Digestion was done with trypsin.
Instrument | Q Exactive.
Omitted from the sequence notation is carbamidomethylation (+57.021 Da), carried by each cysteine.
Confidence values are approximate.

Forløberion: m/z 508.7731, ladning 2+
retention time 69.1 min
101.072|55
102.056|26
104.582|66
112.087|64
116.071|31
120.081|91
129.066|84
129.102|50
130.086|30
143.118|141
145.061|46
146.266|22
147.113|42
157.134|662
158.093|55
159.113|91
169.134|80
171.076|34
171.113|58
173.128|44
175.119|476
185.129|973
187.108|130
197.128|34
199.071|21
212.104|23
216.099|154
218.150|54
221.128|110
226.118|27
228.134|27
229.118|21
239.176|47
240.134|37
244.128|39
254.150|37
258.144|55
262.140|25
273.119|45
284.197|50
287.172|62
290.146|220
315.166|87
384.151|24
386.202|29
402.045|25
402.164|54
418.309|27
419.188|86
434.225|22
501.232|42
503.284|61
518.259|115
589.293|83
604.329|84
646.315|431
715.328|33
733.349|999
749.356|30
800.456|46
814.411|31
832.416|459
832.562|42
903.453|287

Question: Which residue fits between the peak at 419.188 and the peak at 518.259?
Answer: Observed difference: 99.071. Matching residue: valine (V). Residue mass: 99.068.

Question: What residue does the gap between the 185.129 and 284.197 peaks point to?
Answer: Observed 99.068, residue mass 99.068, matched to valine (V).

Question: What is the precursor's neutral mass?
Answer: The m/z less the proton mass (1.00728), all multiplied by 2, is 1015.532 Da.

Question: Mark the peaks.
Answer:
  101.072 internal-GA-CO
  102.056 imm(E)
  112.087 imm(R-NH3)
  129.066 internal-GA
  143.118 internal-AV-CO
  145.061 internal-SG
  157.134 a_2
  158.093 y_1-NH3
  159.113 internal-VS-CO
  171.113 internal-AV
  175.119 y_1
  185.129 b_2
  187.108 internal-VS
  216.099 internal-SGA
  226.118 internal-VSG-H2O
  228.134 internal-GAV
  229.118 internal-VE
  240.134 internal-AVS-H2O
  244.128 internal-VSG
  258.144 internal-AVS
  273.119 y_2-NH3
  284.197 b_3
  290.146 y_2
  315.166 internal-AVSG
  402.164 y_3-NH3
  419.188 y_3
  501.232 y_4-NH3
  518.259 y_4
  589.293 y_5
  646.315 y_6
  733.349 y_7
  814.411 y_8-H2O
  832.416 y_8
  903.453 y_9

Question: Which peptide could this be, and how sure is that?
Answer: IAVSGAVEDR
Probability: 0.99